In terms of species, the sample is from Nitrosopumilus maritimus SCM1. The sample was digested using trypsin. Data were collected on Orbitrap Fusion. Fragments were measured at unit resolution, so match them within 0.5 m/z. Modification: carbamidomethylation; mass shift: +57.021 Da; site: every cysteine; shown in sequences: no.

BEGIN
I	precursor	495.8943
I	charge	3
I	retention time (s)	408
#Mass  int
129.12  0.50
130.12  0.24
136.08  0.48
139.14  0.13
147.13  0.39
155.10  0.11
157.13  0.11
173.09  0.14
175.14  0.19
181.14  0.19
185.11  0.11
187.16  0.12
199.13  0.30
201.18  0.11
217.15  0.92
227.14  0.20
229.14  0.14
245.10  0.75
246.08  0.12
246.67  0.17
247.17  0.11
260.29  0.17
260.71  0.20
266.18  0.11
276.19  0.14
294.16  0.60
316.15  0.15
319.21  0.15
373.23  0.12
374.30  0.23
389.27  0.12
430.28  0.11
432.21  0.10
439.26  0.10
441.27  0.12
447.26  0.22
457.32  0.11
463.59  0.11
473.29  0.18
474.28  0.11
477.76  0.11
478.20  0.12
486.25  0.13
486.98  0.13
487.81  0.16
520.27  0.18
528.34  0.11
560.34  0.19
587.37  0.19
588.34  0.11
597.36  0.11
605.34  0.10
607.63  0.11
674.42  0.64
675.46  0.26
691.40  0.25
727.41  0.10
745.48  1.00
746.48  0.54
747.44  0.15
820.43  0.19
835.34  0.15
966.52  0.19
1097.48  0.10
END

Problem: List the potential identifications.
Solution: RHPEMDDSEIEK
P(correct): 99%

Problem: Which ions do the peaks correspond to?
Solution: 129.12 a1 or y1-H2O, 147.13 y1, 260.71 b4 2+, 266.18 a2, 276.19 y2, 294.16 b2, 373.23 b3-H2O, 389.27 y3, 441.27 b7 2+, 520.27 b4, 605.34 y5, 835.34 y7, 966.52 y8, 1097.48 b9

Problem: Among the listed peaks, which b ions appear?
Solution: b2, b4, b7 and b9.

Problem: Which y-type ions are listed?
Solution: y1, y2, y3, y5, y7 and y8.